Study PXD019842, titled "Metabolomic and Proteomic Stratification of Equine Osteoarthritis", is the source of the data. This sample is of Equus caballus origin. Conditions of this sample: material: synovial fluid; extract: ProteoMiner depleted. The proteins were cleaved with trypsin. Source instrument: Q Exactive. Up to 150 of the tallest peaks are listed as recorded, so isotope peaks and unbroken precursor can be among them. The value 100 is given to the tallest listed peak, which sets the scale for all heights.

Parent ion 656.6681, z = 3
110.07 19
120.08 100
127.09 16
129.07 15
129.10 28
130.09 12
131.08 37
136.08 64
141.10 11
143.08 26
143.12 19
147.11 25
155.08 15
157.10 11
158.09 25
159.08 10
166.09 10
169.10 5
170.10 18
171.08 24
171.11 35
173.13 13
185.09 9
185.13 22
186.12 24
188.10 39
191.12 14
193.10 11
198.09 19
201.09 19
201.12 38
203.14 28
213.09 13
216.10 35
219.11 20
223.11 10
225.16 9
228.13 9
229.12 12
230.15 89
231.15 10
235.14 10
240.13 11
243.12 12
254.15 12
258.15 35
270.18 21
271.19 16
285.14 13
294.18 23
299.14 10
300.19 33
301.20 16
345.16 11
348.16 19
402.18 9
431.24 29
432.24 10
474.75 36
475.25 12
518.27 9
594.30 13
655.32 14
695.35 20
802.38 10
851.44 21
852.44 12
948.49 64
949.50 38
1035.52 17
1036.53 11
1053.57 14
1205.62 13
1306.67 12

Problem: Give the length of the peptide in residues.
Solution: 18 residues long.

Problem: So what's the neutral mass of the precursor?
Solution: 1966.982 Da, calculated as (m/z − 1.00728) × 3.

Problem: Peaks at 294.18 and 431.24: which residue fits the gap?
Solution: The spacing of 137.06 matches histidine (H), whose residue mass is 137.06.

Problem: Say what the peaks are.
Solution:
ion	m/z
y1 +K	147.11
y2 +F	294.18
y3 +H	431.24
y4 +Y	594.30
y5 +T	695.35
y7 +GV	851.44
y8 +P	948.49
y8++	474.75
y9 +S	1035.52
y9++	518.27
y11 +GL	1205.62
y12 +T	1306.67
b2 +NT	216.10
y1-H2O	129.10
y1-NH3	130.09
b2-H2O	198.09
b3-H2O	345.16
a2	188.10
int. PG-CO	127.09
int. TG-CO	131.08
int. GL-CO	143.12
int. PG	155.08
int. GV	157.10
int. TG	159.08
int. GL	171.11
int. VT-CO	173.13
int. SP	185.09
int. FA-CO	191.12
int. AE	201.09
int. VT	201.12
int. FA	219.11
int. EV	229.12
int. VTG-H2O	240.13
int. PGV	254.15
int. VTG	258.15
int. HF	285.14
int. FAE	348.16
int. TYH	402.18
int. PGVTYH	655.32
imm H	110.07
imm F	120.08
imm Y	136.08
y3 iso1	432.24
y8++ iso1	475.25
y7 iso1	852.44
y8 iso1	949.50
y9 iso1	1036.53

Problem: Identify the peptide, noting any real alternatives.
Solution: NTFAEVTGLSPGVTYHFK, 99%

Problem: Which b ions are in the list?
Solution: b2.

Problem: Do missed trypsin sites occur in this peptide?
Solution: None were missed.

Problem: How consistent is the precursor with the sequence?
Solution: The theoretical m/z is 656.6669, which gives an error of +1.8 ppm.

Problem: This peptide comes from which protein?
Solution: Fibronectin (FN1, Q28377), residues 959 to 976.